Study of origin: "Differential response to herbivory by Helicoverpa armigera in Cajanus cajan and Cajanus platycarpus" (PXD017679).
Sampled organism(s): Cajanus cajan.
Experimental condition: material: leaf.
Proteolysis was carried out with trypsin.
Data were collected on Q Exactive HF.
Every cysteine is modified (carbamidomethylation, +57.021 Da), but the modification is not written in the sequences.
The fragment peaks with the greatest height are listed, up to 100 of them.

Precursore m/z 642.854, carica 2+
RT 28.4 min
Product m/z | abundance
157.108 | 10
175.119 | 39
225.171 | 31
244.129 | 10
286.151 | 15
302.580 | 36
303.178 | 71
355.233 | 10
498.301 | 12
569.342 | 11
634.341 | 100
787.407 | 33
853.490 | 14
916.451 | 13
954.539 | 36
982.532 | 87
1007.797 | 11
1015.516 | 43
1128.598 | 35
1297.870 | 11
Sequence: RIVEAVQGEQR
Conf.: firm
Alternative assignments: n/a
Chemical formula: C53H93N19O18; Calculated mass: 1283.6946 Da; Protein's organism: Cajanus cajan
What each peak is: y1-H2O at 157.11, y1 at 175.12, y2-NH3 at 286.15, y2 at 303.18, b4 at 498.30, b5 at 569.34, precursor-NH3++ at 634.34, y7 at 787.41, b8 at 853.49, y8 at 916.45, a9 at 954.54, b9 at 982.53, y9 at 1015.52, y10 at 1128.60